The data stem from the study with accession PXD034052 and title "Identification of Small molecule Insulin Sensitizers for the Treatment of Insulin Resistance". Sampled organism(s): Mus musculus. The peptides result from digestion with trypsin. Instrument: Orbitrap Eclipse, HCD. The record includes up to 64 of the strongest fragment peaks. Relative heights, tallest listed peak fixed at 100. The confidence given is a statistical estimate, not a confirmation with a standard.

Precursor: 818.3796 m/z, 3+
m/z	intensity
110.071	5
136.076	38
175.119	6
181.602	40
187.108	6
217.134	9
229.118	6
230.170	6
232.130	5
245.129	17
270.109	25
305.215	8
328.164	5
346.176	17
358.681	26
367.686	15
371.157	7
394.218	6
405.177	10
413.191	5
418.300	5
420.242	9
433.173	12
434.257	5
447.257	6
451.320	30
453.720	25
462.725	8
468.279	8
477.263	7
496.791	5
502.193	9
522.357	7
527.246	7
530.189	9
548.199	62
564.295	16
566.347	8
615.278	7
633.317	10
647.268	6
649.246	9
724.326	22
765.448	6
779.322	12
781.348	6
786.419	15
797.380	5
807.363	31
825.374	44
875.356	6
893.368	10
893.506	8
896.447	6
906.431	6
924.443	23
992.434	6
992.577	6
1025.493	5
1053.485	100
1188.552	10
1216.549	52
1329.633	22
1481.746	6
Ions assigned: Imm-Y = 136.076, internal PF-CO = 217.134, internal VE = 229.118, y2 = 232.130, internal PF = 245.129, internal PGD = 270.109, whole tag = 305.215, internal PFT-H2O = 328.164, internal PFT = 346.176, internal TPGD = 371.157, b1 = 420.242, internal PGDY = 433.173, b2 = 477.263, internal PGDYD = 548.199, b3 = 564.295, internal PFTPGD = 615.278, internal PGDYDV = 647.268, b4 = 724.326, y7 = 779.322, a5 = 797.380, b5-H2O = 807.363, b5 = 825.374, a6 = 896.447, b6-H2O = 906.431, b6 = 924.443, a7 = 1025.493, b7 = 1053.485, a8 = 1188.552, b8 = 1216.549, b9 = 1329.633
Best candidate: (tmtpro)-DGSC(cam)TVEYIPFTPGDYDVN
Certainty: 0.99
Modified residues: a TMTpro tag on the N-terminus and carbamidomethylation on C4 | Mass error: +4.3 ppm | Intensity explained: 63% | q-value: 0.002 | Organism: Mus musculus | Peptide ends: one end was not made by the enzyme | Stretches of unproven order: P10-T12, P13-D17, V18-N19